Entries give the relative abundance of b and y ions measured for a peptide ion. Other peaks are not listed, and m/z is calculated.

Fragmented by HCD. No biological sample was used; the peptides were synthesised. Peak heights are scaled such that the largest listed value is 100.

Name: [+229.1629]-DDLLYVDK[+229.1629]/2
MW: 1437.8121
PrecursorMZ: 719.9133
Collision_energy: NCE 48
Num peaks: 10
345.197 21 b1
376.276 31 y1
460.224 100 b2
491.303 8 y2
573.308 30 b3
590.371 4 y3
686.392 17 b4
753.434 4 y4
849.456 5 b5
866.518 1 y5

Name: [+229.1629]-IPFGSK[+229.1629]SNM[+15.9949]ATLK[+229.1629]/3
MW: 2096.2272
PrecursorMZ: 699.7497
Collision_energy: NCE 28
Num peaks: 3
343.254 100 b1
376.276 13 y1
877.997 53 y12^2+

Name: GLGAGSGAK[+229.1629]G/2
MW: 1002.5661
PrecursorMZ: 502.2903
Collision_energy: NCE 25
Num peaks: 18
171.113 11 b2
228.134 33 b3
299.171 40 b4
324.698 5 y5^2+
353.208 13 y6^2+
356.193 20 b5
388.727 26 y7^2+
417.238 79 y8^2+
433.297 39 y2
443.225 18 b6
464.774 42 b9^2+
504.334 27 y3
561.356 76 y4
571.283 7 b8
648.388 44 y5
705.409 100 y6
776.446 6 y7
833.468 27 y8

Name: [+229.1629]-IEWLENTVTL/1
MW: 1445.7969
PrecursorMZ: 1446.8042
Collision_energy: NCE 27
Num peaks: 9
343.254 24 b1
472.297 76 b2
658.376 72 b3
771.460 100 b4
900.503 86 b5
1014.546 40 b6
1115.593 55 b7
1214.662 60 b8
1315.710 17 b9

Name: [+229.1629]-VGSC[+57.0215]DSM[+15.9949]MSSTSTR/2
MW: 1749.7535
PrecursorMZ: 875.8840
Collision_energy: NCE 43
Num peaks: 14
175.119 93 y1
276.167 25 y2
329.239 81 b1
363.199 33 y3
386.260 37 b2
464.246 23 y4
473.292 36 b3
551.278 33 y5
633.323 18 b4
638.310 22 y6
748.350 100 b5
769.351 26 y7
835.382 58 b6
982.417 8 b7

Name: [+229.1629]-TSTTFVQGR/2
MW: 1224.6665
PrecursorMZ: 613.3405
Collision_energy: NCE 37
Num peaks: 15
175.119 100 y1
232.140 6 y2
331.218 28 b1
360.199 4 y3
418.250 6 b2
459.267 5 y4
519.298 10 b3
606.336 9 y5
620.345 37 b4
707.383 7 y6
767.414 50 b5
808.431 9 y7
866.482 22 b6
895.463 20 y8
994.541 5 b7

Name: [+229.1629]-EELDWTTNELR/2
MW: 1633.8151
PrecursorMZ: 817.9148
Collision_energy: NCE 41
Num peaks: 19
175.119 55 y1
288.203 50 y2
359.213 29 b1
417.246 5 y3
488.255 43 b2
531.289 4 y4
601.339 22 b3
632.336 6 y5
716.366 100 b4
733.384 6 y6
902.446 23 b5
919.463 49 y7
1003.493 10 b6
1034.490 7 y8
1104.541 2 b7
1147.574 6 y9
1218.584 3 b8
1276.617 6 y10
1460.711 3 b10

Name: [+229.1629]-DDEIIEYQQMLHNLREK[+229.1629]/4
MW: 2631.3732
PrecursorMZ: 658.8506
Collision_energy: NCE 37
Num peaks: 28
342.540 2 y6^3+
345.197 5 b1
376.276 13 y1
387.755 2 y4^2+
444.777 7 y5^2+
460.224 31 b2
505.318 8 y2
513.306 20 y6^2+
569.848 16 y7^2+
589.267 100 b3
635.369 22 y8^2+
661.419 2 y3
699.398 23 y9^2+
702.351 88 b4
763.427 11 y10^2+
774.503 2 y4
815.435 31 b5
844.959 10 y11^2+
888.546 4 y5
909.480 7 y12^2+
944.477 31 b6
966.022 1 y13^2+
1025.605 8 y6
1107.541 3 b7
1138.689 4 y7
1235.599 1 b8
1269.730 2 y8
1397.788 1 y9

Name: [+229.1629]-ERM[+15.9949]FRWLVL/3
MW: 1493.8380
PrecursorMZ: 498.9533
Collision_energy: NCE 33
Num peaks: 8
132.102 100 y1
231.170 50 y2
258.161 83 b2^2+
359.213 17 b1
483.263 33 b5^2+
632.845 17 b7^2+
682.379 17 b8^2+
833.503 17 y6

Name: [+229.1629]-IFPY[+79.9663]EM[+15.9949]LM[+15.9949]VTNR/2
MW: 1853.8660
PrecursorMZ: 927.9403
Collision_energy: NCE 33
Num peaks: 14
175.119 6 y1
289.162 4 y2
343.254 53 b1
390.210 5 y3
489.278 3 y4
490.323 54 b2
636.313 2 y5
683.283 2 y10^2+
896.433 100 y7
959.448 3 b5
1106.483 1 b6
1219.567 1 b7
1365.558 5 y10
1512.626 3 y11

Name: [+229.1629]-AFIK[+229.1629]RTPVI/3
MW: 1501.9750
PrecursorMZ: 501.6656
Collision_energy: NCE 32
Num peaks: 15
132.102 47 y1
231.170 14 y2
301.207 31 b1
328.223 47 y3
429.271 19 y4
448.276 53 b2
459.812 100 b4^2+
471.819 8 y6^2+
528.361 14 y7^2+
537.863 33 b5^2+
561.360 6 b3
585.372 3 y5
588.387 11 b6^2+
601.895 36 y8^2+
686.447 11 b8^2+

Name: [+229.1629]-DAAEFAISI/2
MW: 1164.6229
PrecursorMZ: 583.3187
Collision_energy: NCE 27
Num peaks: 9
132.102 6 y1
219.134 55 y2
332.218 5 y3
487.271 2 b3
616.314 24 b4
763.382 29 b5
834.419 100 b6
947.504 45 b7
1034.536 4 b8

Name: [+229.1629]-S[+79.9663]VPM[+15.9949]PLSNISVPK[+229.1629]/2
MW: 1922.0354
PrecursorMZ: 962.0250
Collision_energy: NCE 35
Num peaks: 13
376.276 8 y1
397.169 16 b1
473.328 100 y2
496.237 3 b2
572.397 7 y3
659.429 12 y4
714.410 2 y11^2+
740.325 3 b4
772.513 3 y5
950.462 1 b6
973.588 4 y7
1183.725 6 y9
1427.813 3 y11

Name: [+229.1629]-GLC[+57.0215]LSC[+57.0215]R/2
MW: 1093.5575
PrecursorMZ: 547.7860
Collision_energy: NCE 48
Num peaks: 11
175.119 89 y1
287.192 64 b1
335.150 17 y2
400.276 92 b2
422.182 15 y3
535.266 12 y4
560.306 100 b3
673.390 15 b4
695.296 8 y5
760.422 7 b5
808.380 3 y6